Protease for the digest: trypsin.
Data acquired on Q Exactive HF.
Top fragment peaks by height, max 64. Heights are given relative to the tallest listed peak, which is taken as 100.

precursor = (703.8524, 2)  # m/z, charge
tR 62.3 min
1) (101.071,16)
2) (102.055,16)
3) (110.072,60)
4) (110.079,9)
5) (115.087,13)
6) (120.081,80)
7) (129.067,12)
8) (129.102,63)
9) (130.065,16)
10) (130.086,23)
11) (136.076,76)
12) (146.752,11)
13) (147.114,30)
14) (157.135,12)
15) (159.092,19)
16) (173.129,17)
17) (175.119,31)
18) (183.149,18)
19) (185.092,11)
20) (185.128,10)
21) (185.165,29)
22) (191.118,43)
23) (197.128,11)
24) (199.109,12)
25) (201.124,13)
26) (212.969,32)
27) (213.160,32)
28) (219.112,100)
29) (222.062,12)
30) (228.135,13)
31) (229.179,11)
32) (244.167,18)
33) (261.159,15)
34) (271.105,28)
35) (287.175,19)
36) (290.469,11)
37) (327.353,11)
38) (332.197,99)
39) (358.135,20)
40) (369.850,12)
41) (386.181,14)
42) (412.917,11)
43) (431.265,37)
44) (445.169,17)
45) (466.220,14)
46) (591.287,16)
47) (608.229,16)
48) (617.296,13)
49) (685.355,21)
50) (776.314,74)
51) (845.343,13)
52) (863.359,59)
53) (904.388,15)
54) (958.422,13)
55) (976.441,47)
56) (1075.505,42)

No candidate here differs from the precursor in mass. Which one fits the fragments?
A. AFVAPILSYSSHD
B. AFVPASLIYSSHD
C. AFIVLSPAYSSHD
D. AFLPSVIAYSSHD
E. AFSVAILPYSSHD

C
Match counts for b and y ions: 5 for A, 5 for B, 11 for C, 7 for D and 6 for E.

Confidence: confident
Marked peaks:
219.112 b(2)
332.197 b(3)
120.081 Imm-F
136.076 Imm-Y
776.314 y(7)
110.072 Imm-H
863.359 y(8)
976.441 y(9)
191.118 a(2)
1075.505 y(10)
431.265 b(4)
213.160 IV internal
185.165 IV-CO internal
271.105 y(2)
358.135 y(3)
445.169 y(4)
173.129 LS-CO internal
608.229 y(5)
261.159 FI internal
845.343 y(8)-H2O
958.422 y(9)-H2O
201.124 LS internal
185.092 SP internal